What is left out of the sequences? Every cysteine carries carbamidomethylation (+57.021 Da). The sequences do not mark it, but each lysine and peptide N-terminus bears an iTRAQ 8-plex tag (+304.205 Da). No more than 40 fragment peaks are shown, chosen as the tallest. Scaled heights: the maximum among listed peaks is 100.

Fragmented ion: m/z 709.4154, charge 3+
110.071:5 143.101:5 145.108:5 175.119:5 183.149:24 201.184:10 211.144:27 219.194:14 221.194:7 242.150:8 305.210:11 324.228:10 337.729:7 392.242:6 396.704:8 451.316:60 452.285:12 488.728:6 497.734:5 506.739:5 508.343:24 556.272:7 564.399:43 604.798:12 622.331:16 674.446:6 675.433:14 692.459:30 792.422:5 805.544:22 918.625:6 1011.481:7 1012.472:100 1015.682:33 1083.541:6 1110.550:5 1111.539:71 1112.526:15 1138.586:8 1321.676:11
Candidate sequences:
#1 STESTSDVPLLQIK: 99%
Calculated monoisotopic mass: 2125.2092 Da
Precursor mass error: +7.1 ppm
Matched intensity: 79%
Protein: Uncharacterized protein (PTTT1_LOCUS32895, A0A8J9X8U2)
Protein positions: 34-47
Taxon: Phaeodactylum tricornutum
Cleavage: one end was not made by the enzyme
Fragment matches: y1 451.316 | y2 564.399 | y3 692.459 | y4 805.544 | y5 918.625 | y6 1015.682 | y6++ 508.343 | b1 392.242 | b3 622.331 | b7 1012.472 | b8 1111.539 | b10 1321.676 | y3-H2O 674.446 | y3-NH3 675.433 | a8 1083.541 | int PL-CO 183.149 | int PL 211.144 | int LQ 242.150 | int PLL 324.228 | int PLLQ 452.285 | cleaved tag 305.210

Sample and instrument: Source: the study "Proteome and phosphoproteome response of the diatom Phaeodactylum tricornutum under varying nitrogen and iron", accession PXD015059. The material is from Phaeodactylum tricornutum. The protease used was trypsin. Instrument of acquisition: LTQ Orbitrap Velos.